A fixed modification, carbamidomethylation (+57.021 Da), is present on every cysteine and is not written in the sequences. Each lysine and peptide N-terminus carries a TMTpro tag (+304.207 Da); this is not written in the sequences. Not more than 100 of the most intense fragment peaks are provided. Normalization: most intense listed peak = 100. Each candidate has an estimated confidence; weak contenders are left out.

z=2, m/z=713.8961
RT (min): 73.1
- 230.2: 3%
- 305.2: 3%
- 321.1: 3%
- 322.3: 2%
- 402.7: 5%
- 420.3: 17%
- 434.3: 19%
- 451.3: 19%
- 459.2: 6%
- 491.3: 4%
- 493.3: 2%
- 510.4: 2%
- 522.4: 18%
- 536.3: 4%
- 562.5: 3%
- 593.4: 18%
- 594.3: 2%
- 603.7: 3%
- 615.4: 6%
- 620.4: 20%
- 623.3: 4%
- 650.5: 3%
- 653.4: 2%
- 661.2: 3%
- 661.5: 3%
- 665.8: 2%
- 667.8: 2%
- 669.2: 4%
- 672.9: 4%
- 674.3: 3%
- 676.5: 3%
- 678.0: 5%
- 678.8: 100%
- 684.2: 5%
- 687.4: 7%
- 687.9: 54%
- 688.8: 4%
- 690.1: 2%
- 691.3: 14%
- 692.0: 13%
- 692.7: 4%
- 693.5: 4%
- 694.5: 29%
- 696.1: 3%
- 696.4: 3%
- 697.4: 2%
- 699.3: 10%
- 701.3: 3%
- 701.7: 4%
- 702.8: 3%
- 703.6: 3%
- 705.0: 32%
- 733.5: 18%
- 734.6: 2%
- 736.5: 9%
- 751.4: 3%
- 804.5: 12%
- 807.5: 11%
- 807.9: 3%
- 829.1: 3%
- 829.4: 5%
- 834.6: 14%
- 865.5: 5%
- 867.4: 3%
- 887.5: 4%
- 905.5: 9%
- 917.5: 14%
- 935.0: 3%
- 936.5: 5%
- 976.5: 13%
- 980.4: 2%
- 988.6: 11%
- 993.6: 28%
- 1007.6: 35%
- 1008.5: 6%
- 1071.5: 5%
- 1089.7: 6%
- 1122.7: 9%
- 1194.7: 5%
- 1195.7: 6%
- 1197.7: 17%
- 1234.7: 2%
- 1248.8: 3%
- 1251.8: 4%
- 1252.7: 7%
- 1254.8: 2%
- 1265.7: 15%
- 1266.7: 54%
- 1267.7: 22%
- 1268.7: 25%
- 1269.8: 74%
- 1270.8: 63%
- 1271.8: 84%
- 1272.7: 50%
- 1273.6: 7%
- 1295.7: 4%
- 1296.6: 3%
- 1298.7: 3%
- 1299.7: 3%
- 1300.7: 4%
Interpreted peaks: y2-NH3 321.1, b1 420.3, b2 491.3, y4-NH3 493.3, y4 510.4, b3 562.5, y5 623.3, b4 691.3, precursor-H2O^2 705.0, y6 736.5, b5 804.5, y7 865.5, b6 917.5, y8 936.5, b7 988.6, y9 1007.6, y9+i 1008.5, b8-H2O 1071.5, b8 1089.7, b9-H2O 1234.7, b9 1252.7
Call: DAAELIATYR
Estimated probability: 0.90
Mods: only the fixed ones; Calculated mass: 1425.7788 Da; Precursor mass error: -0.8 ppm; Bonds covered: 9 of 9; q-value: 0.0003; Protein match: beta-N-acetylhexosaminidase (KY5_2901, A0A291Q883); Protein positions: 56-65; Protein's organism: Streptomyces formicae; Order taken from the database: none

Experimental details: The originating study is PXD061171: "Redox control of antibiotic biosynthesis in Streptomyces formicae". Species sampled: Streptomyces formicae. The sample: material: whole-cell biomass; medium: SFM agar; time: 5 days growth. The protease used was trypsin. Instrument: Orbitrap Eclipse (fragmentation by CID). Fragment masses are of low resolution, good to about 0.5 m/z.